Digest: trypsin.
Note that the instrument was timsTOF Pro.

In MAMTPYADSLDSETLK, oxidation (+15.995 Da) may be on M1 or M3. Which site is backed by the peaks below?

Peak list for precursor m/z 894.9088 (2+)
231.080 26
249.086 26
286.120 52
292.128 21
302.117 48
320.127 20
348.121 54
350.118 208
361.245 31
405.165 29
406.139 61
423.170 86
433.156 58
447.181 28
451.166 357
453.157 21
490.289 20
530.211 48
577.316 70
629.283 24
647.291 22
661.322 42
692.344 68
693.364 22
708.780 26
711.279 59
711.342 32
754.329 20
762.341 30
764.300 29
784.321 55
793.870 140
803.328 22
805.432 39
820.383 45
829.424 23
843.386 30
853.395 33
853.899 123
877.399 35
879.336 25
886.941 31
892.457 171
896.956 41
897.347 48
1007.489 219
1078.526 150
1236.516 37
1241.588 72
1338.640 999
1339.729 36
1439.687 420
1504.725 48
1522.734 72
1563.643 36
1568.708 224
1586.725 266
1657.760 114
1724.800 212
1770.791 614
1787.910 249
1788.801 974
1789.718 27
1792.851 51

Site = M3; peptide = MAM(+15.99)TPYADSLDSETLK. A modification at M3 accounts for y14^2 at 793.870, y14 at 1586.725 and y15 at 1657.760, whereas one at M1 does not.

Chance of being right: 99%
Interpreted peaks: b3-64 = 286.120, internal AM(+15.99)T-18 = 302.117, internal AM(+15.99)T = 320.127, b3 = 350.118, y3 = 361.245, a4 = 423.170, b4-18 = 433.156, b4 = 451.166, y4 = 490.289, b5-18 = 530.211, y5 = 577.316, y6 = 692.344, b6 = 711.279, y13-18^2 = 711.342, b7-18 = 764.300, y14^2 = 793.870, y7 = 805.432, y15-18^2 = 820.383, b8-18 = 879.336, y8 = 892.457, b8 = 897.347, y9 = 1007.489, y10 = 1078.526, y11 = 1241.588, y12 = 1338.640, y13 = 1439.687, y14-64 = 1522.734, y14-18 = 1568.708, y14 = 1586.725, y15 = 1657.760, p = 1788.801